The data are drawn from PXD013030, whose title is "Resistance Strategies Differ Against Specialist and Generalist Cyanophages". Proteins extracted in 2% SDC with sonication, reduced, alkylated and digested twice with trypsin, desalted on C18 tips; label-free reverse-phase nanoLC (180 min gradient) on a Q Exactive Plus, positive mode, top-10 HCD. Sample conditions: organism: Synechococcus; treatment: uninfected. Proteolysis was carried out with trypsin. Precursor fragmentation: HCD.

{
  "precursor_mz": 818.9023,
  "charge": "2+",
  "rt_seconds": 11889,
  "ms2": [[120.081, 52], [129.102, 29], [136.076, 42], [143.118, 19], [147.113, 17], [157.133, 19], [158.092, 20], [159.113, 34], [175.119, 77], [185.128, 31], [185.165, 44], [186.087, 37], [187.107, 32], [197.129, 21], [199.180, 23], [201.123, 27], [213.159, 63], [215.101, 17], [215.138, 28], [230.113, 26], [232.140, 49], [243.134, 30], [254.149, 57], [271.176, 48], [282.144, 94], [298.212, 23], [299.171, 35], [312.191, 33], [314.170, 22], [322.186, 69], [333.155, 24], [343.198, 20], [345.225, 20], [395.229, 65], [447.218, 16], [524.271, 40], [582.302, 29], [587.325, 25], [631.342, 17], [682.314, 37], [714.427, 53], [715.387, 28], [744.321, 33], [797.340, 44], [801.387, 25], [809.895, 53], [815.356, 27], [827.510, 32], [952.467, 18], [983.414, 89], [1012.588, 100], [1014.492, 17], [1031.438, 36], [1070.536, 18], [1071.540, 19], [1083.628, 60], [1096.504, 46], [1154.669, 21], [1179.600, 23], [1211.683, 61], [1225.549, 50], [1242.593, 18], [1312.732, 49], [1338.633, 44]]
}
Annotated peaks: imm. F 120.081, a1 158.092, y1 175.119, b1 186.087, a2 271.176, b2-NH3 282.144, b2 299.171, y2 322.186, b3-NH3 395.229, b4-NH3 524.271, y6 682.314, y7 797.340, precursor-H2O(2+) 809.895, y8 983.414, y9 1096.504, y10 1225.549, y11 1338.633
Possible peptides:
1) (+57.02)-QLLEIWDSSADFR | 45%
2) something unlisted | 55%
Neutral mass: 1635.790 Da